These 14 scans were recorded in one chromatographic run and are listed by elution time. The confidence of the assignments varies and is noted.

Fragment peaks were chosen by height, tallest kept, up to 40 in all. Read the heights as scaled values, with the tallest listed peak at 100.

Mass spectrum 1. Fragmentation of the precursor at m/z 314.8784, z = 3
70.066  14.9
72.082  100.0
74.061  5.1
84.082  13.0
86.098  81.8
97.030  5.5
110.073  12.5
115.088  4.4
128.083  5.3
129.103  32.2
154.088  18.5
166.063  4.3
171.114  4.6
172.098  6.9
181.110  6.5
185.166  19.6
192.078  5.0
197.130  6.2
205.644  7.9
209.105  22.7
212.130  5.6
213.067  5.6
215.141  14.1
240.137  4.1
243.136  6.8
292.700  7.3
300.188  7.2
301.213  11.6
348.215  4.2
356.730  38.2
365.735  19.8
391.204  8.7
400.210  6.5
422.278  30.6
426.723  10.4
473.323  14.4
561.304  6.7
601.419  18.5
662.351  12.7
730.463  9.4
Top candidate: VIEKGRKL
Confidence: 90%
Modifications: none; Theoretical neutral mass: 941.6022 Da
Matched peaks: 473.323 is y4, 601.419 is y5, 301.213 is y5^2+, 730.463 is y6, 365.735 is y6^2+, 422.278 is y7^2+, 292.700 is y5-NH3^2+, 356.730 is y6-H2O^2+, 185.166 is a2, 215.141 is internal IE-CO, 243.136 is internal IE, 72.082 is Imm-V, 84.082 is Imm-K-NH3, 86.098 is Imm-L/I

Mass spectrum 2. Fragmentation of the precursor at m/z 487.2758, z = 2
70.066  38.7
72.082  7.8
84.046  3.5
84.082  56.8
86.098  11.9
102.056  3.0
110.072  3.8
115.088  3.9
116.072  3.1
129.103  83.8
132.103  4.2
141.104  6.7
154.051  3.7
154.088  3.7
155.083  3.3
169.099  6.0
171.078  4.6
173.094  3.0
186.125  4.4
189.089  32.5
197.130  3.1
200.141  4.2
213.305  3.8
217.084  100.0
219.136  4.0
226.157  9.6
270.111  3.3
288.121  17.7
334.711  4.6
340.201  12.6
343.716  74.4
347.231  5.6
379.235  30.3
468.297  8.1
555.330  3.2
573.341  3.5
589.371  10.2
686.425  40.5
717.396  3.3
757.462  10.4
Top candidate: SEAPGGKKSL
Confidence: 99%
Modifications: none; Theoretical neutral mass: 972.5240 Da; Source protein: Genetic suppressor element 1 (GSE1, Q14687); Protein's organism: Homo sapiens
Matched peaks: 132.103 is y1, 219.136 is y2, 347.231 is y3, 589.371 is y6, 686.425 is y7, 343.716 is y7^2+, 757.462 is y8, 379.235 is y8^2+, 217.084 is b2, 288.121 is b3, 334.711 is y7-H2O^2+, 270.111 is b3-H2O, 189.089 is a2, 141.104 is internal AP-CO, 155.083 is internal PG, 169.099 is internal AP, 186.125 is internal GK, 340.201 is internal PGGK, 468.297 is internal PGGKK, 555.330 is internal PGGKKS, 70.066 is Imm-P, 84.046 is Imm-E-H2O, 84.082 is Imm-K-NH3, 86.098 is Imm-L/I, 102.056 is Imm-E

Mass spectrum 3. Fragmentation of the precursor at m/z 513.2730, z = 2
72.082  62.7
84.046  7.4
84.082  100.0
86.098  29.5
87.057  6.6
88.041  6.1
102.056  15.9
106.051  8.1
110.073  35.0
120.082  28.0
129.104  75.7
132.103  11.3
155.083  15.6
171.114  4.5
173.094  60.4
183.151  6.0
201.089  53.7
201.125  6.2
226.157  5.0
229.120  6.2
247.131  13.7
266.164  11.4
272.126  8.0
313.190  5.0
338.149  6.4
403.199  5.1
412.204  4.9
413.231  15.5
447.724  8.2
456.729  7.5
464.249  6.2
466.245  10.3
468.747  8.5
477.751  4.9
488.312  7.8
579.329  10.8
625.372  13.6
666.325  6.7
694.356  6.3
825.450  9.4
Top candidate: AEAEHKIDL
Confidence: 99%
Modifications: none; Theoretical neutral mass: 1024.5189 Da; Source protein: Catechol O-methyltransferase domain-containing protein 1 (COMTD1, Q86VU5); Protein's organism: Homo sapiens
Matched peaks: 132.103 is y1, 247.131 is y2, 488.312 is y4, 625.372 is y5, 313.190 is y5^2+, 825.450 is y7, 413.231 is y7^2+, 477.751 is y8^2+, 201.089 is b2, 272.126 is b3, 666.325 is b6, 447.724 is b8^2+, 229.120 is y2-H2O, 468.747 is y8-H2O^2+, 173.094 is a2, 266.164 is internal HK, 338.149 is internal AEH, 466.245 is internal AEHK, 84.046 is Imm-E-H2O, 84.082 is Imm-K-NH3, 86.098 is Imm-L/I, 88.041 is Imm-D, 102.056 is Imm-E, 110.073 is Imm-H

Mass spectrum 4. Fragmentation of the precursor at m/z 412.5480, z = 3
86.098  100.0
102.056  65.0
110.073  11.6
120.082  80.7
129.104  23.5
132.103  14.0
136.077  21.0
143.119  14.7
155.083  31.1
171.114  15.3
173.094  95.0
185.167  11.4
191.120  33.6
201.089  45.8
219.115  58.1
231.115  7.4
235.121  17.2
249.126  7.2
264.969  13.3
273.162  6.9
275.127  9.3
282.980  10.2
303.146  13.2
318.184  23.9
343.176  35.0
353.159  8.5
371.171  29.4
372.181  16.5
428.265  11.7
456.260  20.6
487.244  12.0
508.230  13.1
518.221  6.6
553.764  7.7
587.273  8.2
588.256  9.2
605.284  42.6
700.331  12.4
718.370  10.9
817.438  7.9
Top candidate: AEFAVLPHHSE-[-0.9840]
Confidence: 99%
Modifications: amidation on the C-terminus; Theoretical neutral mass: 1234.6095 Da; Source protein: Extracellular matrix organizing protein FRAS1 (FRAS1, Q86XX4); Protein's organism: Homo sapiens
Matched peaks: 371.171 is y3, 508.230 is y4, 605.284 is y5, 303.146 is y5^2+, 718.370 is y6, 817.438 is y7, 201.089 is b2, 353.159 is y3-H2O, 587.273 is y5-H2O, 173.094 is a2, 143.119 is internal AV-CO, 171.114 is internal AV, 191.120 is internal FA-CO, 219.115 is internal FA, 235.121 is internal PH, 275.127 is internal HH, 318.184 is internal FAV, 372.181 is internal PHH, 86.098 is Imm-L/I, 102.056 is Imm-E, 110.073 is Imm-H, 120.082 is Imm-F

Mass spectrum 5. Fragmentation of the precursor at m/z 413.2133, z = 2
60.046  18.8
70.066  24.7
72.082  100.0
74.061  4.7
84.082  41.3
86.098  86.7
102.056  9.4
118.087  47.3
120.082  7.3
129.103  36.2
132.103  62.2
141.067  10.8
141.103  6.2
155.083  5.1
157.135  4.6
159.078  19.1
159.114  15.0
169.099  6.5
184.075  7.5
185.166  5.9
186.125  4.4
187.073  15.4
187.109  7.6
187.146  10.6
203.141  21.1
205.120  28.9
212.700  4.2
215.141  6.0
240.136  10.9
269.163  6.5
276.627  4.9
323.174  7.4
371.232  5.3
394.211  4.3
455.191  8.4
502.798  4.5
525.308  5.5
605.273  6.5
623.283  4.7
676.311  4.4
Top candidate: GEGGPGPAAL
Confidence: 99%
Modifications: none; Theoretical neutral mass: 824.4028 Da; Source protein: 18S rRNA aminocarboxypropyltransferase (TSR3, Q9UJK0); Protein's organism: Homo sapiens
Matched peaks: 132.103 is y1, 203.141 is y2, 371.232 is y4, 525.308 is y6, 187.073 is b2, 455.191 is b6, 623.283 is b8, 605.273 is b8-H2O, 676.311 is b9-H2O, 159.078 is a2, 240.136 is internal PAA, 323.174 is internal PGPA, 394.211 is internal PGPAA, 70.066 is Imm-P, 86.098 is Imm-L/I, 102.056 is Imm-E

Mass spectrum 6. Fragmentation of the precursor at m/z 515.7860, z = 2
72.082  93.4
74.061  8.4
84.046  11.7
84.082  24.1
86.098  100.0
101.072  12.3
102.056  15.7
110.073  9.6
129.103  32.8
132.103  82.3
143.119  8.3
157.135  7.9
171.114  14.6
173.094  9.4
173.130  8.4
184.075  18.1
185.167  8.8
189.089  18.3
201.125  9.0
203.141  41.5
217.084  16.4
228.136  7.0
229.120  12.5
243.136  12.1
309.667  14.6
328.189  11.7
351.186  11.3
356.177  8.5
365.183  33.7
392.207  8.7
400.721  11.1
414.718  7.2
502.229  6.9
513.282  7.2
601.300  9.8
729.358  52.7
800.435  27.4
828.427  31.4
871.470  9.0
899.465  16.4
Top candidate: SEERVQVAL
Confidence: 99%
Modifications: none; Theoretical neutral mass: 1029.5455 Da; Source protein: Cytoplasmic dynein 1 heavy chain 1 (DYNC1H1, Q14204); Protein's organism: Homo sapiens
Matched peaks: 132.103 is y1, 203.141 is y2, 217.084 is b2, 502.229 is b4, 601.300 is b5, 729.358 is b6, 365.183 is b6^2+, 828.427 is b7, 414.718 is b7^2+, 899.465 is b8, 356.177 is b6-H2O^2+, 189.089 is a2, 800.435 is a7, 871.470 is a8, 143.119 is internal VA-CO, 171.114 is internal VA, 228.136 is internal VQ, 513.282 is internal ERVQ, 72.082 is Imm-V, 84.046 is Imm-E-H2O, 86.098 is Imm-L/I, 101.072 is Imm-Q, 102.056 is Imm-E

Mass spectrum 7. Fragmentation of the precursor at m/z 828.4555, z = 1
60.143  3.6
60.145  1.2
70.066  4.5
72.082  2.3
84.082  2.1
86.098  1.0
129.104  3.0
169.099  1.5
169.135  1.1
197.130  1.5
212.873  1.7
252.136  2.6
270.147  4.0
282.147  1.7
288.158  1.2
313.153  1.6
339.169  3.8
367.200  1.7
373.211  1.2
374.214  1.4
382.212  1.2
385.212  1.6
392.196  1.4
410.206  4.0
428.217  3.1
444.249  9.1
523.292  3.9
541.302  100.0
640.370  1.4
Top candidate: TSVPPGSAL
Confidence: 90%
Modifications: none; Theoretical neutral mass: 827.4389 Da; Source protein: Histone-lysine N-methyltransferase SETD2 (SETD2, Q9BYW2); Protein's organism: Homo sapiens
Matched peaks: 444.249 is y5, 541.302 is y6, 640.370 is y7, 288.158 is b3, 385.212 is b4, 523.292 is y6-H2O, 367.200 is b4-H2O, 169.135 is internal VP-CO, 197.130 is internal VP, 252.136 is internal PPG, 313.153 is internal PGSA, 339.169 is internal PPGS, 410.206 is internal PPGSA, 70.066 is Imm-P, 72.082 is Imm-V, 86.098 is Imm-L/I

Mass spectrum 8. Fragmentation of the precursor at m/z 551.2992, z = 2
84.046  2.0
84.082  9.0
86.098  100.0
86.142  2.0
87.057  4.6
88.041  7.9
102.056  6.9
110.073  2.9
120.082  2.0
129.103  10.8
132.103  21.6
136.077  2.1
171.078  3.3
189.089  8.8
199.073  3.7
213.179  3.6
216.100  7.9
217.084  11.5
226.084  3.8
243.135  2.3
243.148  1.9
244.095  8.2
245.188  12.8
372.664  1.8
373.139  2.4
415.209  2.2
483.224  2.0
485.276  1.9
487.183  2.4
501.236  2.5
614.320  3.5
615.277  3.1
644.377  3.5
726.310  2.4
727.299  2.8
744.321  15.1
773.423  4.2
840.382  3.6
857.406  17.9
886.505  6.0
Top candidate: NEENKEIIL
Confidence: 99%
Modifications: none; Theoretical neutral mass: 1100.5714 Da; Source protein: Exosome complex exonuclease RRP44 (DIS3, Q9Y2L1); Protein's organism: Homo sapiens
Matched peaks: 132.103 is y1, 245.188 is y2, 244.095 is b2, 373.139 is b3, 487.183 is b4, 615.277 is b5, 744.321 is b6, 372.664 is b6^2+, 857.406 is b7, 226.084 is b2-H2O, 726.310 is b6-H2O, 727.299 is b6-NH3, 840.382 is b7-NH3, 87.057 is a1, 216.100 is a2, 243.135 is internal EI, 243.148 is internal NK, 485.276 is internal NKEI, 501.236 is internal EENK, 84.046 is Imm-E-H2O, 84.082 is Imm-K-NH3, 86.098 is Imm-L/I, 102.056 is Imm-E

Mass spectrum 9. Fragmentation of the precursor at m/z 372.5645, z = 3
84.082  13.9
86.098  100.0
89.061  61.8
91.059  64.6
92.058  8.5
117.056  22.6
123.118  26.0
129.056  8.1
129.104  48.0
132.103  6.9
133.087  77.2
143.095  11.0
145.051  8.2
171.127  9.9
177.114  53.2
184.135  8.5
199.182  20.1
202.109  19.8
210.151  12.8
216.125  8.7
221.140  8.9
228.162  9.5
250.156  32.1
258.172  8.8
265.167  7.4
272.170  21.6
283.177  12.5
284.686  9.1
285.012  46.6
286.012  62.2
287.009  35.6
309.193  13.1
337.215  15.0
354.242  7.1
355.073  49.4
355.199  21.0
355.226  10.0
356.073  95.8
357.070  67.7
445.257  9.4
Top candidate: LIDDKGTIKL
Confidence: 60%
Matched peaks: 132.103 is y1, 445.257 is y8^2+, 199.182 is a2, 84.082 is Imm-K-NH3, 86.098 is Imm-L/I

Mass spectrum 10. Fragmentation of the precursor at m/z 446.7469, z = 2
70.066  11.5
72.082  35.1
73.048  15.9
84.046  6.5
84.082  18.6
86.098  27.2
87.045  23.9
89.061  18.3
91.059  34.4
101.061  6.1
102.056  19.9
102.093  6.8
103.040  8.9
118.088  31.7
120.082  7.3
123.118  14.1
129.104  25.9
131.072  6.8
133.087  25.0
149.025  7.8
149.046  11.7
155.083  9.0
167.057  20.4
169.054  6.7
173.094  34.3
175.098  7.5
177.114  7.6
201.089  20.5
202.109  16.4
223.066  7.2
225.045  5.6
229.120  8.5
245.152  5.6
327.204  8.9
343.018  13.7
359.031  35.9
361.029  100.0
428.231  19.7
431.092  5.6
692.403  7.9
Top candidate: AELKGFEV
Confidence: 90%
Modifications: none; Theoretical neutral mass: 891.4702 Da; Source protein: DNA polymerase epsilon catalytic subunit A (POLE, Q07864); Protein's organism: Homo sapiens
Matched peaks: 118.088 is y1, 692.403 is y6, 201.089 is b2, 229.120 is y2-H2O, 173.094 is a2, 72.082 is Imm-V, 84.046 is Imm-E-H2O, 84.082 is Imm-K-NH3, 86.098 is Imm-L/I, 102.056 is Imm-E, 120.082 is Imm-F

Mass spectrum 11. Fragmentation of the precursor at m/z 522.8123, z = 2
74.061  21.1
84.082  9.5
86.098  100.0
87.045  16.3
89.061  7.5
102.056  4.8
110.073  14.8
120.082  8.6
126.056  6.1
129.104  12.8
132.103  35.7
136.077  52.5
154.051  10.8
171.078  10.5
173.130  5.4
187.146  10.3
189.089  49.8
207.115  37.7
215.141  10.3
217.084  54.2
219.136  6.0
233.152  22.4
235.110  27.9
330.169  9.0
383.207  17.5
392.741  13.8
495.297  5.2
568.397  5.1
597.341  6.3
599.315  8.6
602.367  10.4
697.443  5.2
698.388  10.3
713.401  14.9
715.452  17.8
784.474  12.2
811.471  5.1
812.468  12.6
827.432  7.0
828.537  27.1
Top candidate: SELIRNVTL
Confidence: 99%
Modifications: none; Theoretical neutral mass: 1043.5975 Da; Source protein: 116 kDa U5 small nuclear ribonucleoprotein component (EFTUD2, Q15029); Protein's organism: Homo sapiens
Matched peaks: 132.103 is y1, 233.152 is y2, 602.367 is y5, 715.452 is y6, 828.537 is y7, 217.084 is b2, 330.169 is b3, 713.401 is b6, 812.468 is b7, 215.141 is y2-H2O, 697.443 is y6-H2O, 189.089 is a2, 784.474 is a7, 74.061 is Imm-T, 86.098 is Imm-L/I, 102.056 is Imm-E

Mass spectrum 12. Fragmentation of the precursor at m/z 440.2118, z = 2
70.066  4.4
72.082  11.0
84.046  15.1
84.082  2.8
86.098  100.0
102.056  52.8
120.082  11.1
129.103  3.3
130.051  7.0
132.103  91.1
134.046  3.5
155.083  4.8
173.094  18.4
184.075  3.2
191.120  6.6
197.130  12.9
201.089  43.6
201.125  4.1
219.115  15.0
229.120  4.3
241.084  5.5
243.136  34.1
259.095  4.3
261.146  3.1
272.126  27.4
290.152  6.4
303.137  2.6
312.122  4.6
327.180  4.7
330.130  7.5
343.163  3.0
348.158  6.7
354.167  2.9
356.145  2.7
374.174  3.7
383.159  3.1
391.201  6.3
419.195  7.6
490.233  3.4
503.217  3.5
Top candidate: AEAFAEEL
Confidence: 99%
Modifications: none; Theoretical neutral mass: 878.4022 Da; Source protein: Methionine synthase (MTR, Q99707); Protein's organism: Homo sapiens
Matched peaks: 132.103 is y1, 261.146 is y2, 201.089 is b2, 272.126 is b3, 419.195 is b4, 490.233 is b5, 243.136 is y2-H2O, 173.094 is a2, 391.201 is a4, 191.120 is internal AF-CO, 219.115 is internal AF, 241.084 is internal EE-H2O, 259.095 is internal EE, 290.152 is internal AFA, 312.122 is internal AEE-H2O, 330.130 is internal AEE, 348.158 is internal EAF, 84.046 is Imm-E-H2O, 86.098 is Imm-L/I, 102.056 is Imm-E, 120.082 is Imm-F

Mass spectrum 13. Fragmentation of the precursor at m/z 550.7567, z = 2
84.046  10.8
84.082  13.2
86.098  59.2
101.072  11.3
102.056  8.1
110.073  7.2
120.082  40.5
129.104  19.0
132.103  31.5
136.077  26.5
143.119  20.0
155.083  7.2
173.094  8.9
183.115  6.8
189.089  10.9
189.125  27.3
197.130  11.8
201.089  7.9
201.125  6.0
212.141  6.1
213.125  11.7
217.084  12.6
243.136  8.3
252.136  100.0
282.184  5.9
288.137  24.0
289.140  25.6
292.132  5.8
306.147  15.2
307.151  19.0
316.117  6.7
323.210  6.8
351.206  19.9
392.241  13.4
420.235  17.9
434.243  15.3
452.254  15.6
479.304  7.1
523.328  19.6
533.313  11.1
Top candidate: SETSGGM[+15.9949]FVGL
Confidence: 90%
Modifications: oxidation on M7; Theoretical neutral mass: 1099.4856 Da; Source protein: Transmembrane protein 43 (TMEM43, Q9BTV4); Protein's organism: Homo sapiens
Matched peaks: 132.103 is y1, 189.125 is y2, 217.084 is b2, 189.089 is a2, 84.046 is Imm-E-H2O, 86.098 is Imm-L/I, 102.056 is Imm-E, 120.082 is Imm-F

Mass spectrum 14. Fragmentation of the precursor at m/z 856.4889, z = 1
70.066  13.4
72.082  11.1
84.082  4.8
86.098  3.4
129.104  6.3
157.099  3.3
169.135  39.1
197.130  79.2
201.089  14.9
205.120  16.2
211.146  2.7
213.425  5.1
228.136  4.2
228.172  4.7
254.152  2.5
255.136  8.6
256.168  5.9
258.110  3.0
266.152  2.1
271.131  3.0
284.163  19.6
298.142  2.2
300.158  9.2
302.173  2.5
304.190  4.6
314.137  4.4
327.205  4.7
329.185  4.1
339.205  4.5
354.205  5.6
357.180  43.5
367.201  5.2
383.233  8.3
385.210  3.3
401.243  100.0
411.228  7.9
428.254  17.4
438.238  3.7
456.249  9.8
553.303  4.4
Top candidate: AEVGVPVSV
Confidence: 99%
Modifications: none; Theoretical neutral mass: 855.4702 Da; Source protein: PAN2-PAN3 deadenylation complex catalytic subunit PAN2 (PAN2, Q504Q3); Protein's organism: Homo sapiens
Matched peaks: 205.120 is y2, 304.190 is y3, 401.243 is y4, 201.089 is b2, 300.158 is b3, 357.180 is b4, 456.249 is b5, 553.303 is b6, 383.233 is y4-H2O, 438.238 is b5-H2O, 329.185 is a4, 428.254 is a5, 129.104 is internal VG-CO, 157.099 is internal VG, 169.135 is internal VP-CO, 197.130 is internal VP, 254.152 is internal GVP, 256.168 is internal VGV, 266.152 is internal PVS-H2O, 284.163 is internal PVS, 385.210 is internal EVGV, 70.066 is Imm-P, 72.082 is Imm-V

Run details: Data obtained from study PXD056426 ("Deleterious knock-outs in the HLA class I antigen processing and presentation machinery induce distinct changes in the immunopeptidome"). The sample was prepared from Homo sapiens. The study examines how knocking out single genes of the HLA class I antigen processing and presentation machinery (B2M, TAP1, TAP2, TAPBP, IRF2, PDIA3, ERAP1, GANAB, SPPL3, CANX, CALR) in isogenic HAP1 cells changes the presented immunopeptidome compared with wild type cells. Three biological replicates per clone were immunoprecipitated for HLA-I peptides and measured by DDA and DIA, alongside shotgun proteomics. Sample conditions: strain: HAP1; material: cultured cells; extract: HLA class I immunopeptides (W6/32 immunoprecipitation). The peptides were analyzed without enzymatic digestion. MS/MS on Q Exactive HF, fragmentation by HCD.